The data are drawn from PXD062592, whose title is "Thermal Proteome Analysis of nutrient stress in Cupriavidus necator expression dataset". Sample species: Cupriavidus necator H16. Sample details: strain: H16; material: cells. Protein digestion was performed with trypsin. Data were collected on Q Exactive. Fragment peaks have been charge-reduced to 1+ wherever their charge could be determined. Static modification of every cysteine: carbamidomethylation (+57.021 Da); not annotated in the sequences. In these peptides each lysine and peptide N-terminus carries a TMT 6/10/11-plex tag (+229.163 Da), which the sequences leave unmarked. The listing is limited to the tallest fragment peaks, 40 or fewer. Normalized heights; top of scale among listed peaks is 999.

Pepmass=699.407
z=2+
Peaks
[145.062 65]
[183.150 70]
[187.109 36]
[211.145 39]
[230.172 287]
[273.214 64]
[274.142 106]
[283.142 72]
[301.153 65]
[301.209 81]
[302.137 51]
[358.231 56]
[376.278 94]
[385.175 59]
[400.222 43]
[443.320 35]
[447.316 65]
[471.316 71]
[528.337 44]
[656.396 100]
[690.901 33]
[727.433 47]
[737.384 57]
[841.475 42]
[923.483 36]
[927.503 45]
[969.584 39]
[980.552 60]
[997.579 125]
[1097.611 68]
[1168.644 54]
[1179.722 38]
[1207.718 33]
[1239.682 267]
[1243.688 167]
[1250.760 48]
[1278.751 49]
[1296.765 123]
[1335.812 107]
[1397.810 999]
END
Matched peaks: 927.503: y9, 1097.611: y11 +GL, 301.209: b1 +A, 358.231: b2 +G, 471.316: b3 +L, 528.337: b4 +G, 656.396: b5 +Q, 727.433: b6 +A, 841.475: b7 +N, 997.579: b8 +R, 1207.718: b10 +PI, 1278.751: b11 +A, 980.552: b8-NH3, 273.214: a1, 443.320: a3, 969.584: a8, 1179.722: a10, 1250.760: a11, 690.901: precursor-NH3++, 1397.810: precursor, 230.172: whole tag
Peptide: AGLGQANRPIAT - very high, 99%
Theoretical neutral mass: 1396.7990 Da | Intensity explained: 60%